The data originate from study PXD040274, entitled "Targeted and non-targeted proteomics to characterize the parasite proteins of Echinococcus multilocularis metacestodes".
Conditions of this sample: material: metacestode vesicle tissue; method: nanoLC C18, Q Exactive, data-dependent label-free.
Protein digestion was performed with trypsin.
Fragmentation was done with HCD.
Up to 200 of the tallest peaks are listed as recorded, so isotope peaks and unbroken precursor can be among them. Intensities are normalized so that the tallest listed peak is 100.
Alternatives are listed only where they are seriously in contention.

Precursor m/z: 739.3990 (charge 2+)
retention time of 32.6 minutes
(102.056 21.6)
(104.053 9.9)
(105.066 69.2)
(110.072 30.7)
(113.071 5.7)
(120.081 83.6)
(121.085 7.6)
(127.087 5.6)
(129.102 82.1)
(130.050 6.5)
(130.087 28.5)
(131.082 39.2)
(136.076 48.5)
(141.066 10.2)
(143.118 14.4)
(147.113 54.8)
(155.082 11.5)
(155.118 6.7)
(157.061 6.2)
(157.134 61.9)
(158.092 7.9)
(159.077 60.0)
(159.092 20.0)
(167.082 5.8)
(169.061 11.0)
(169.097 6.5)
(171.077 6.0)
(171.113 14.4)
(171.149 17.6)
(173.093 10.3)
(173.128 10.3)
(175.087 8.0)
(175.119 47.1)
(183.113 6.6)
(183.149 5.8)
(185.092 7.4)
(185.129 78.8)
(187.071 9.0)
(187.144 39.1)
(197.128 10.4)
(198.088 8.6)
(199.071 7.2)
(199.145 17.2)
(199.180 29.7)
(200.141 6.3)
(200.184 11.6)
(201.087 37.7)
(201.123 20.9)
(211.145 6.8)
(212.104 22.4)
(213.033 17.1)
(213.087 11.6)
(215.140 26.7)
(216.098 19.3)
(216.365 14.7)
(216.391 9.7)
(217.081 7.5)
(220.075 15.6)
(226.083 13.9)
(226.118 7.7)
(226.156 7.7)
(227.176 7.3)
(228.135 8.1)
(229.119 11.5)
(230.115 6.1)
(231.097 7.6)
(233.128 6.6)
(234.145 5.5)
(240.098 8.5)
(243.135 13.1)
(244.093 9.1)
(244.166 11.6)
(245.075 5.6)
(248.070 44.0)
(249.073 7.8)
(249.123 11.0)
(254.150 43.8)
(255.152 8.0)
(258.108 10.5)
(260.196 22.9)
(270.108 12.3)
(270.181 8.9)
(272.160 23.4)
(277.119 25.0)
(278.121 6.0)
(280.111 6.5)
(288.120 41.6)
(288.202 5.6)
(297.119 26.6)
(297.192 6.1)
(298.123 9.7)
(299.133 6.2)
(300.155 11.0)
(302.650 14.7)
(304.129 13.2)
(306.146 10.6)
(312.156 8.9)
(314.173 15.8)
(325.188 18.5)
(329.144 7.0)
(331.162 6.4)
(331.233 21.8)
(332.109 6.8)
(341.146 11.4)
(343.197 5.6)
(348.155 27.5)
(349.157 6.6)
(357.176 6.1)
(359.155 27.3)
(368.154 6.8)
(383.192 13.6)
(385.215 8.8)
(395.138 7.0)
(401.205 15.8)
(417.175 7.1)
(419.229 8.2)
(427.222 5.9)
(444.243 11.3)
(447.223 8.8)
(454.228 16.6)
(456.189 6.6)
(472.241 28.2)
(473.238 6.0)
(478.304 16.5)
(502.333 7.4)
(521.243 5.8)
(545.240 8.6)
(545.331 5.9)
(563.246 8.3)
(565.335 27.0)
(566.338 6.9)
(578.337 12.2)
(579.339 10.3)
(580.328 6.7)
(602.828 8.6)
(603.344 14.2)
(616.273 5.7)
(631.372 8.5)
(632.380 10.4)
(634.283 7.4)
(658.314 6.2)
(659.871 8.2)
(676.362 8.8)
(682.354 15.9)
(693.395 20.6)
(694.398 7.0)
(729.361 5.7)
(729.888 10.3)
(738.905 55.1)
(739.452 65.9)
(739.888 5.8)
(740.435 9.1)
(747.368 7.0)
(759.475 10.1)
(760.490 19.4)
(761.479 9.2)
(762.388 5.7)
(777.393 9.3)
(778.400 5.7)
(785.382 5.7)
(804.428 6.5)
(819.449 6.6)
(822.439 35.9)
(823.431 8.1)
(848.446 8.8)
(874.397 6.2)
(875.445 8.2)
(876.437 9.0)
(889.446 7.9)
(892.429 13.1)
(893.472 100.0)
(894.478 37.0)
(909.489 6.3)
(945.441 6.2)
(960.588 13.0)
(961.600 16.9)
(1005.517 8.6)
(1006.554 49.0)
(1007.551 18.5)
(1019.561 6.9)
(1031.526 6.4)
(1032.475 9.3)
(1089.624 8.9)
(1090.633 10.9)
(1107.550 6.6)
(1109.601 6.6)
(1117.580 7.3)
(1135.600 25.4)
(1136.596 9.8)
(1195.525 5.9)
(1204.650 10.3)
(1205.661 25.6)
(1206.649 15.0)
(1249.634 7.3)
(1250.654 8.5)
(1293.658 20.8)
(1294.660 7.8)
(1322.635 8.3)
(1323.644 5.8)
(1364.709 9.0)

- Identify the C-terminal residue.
  The residue is lysine (K).

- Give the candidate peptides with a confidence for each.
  {"IASAEIAEQSFALK": 0.99}

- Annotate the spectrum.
  y8: 893.472
Imm-F: 120.081
y1-18: 129.102
b2: 185.129
a2: 157.134
y1: 147.113
y9: 1006.554
b3-18: 254.150
int. SAE: 288.120
y8 13C: 894.478
y7: 822.439
y1-17: 130.087
b5: 472.241
int. ASAE: 359.155
y5: 565.335
y10: 1135.600
b3: 272.160
y2: 260.196
int. ASA-18: 212.104
y3: 331.233
Imm-E: 102.056
y12: 1293.658
y6: 693.395
b4-18: 325.188
y9 13C: 1007.551
b5-18: 454.228
y4: 478.304
int. AEI: 314.173
int. SAEI: 401.205
y11: 1206.649
int. SAE-18: 270.108
a3: 244.166
a5: 444.243
int. SFA: 306.146
y10 13C: 1136.596
y13: 1364.709
y8-17: 876.437
y6-17: 676.362
int. SFAL: 419.229
b3-18 13C: 255.152
y12 13C: 1294.660
Imm-F 13C: 121.085
y10-18: 1117.580
int. AEQ: 329.144
y6 13C: 694.398
y5 13C: 566.338
y7-18: 804.428
int. ASA: 230.115
b4: 343.197

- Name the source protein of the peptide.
  histidine--tRNA ligase (EmuJ_001008100, A0A068YCT0), residues 41 to 54.

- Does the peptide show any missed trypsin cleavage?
  No site was missed.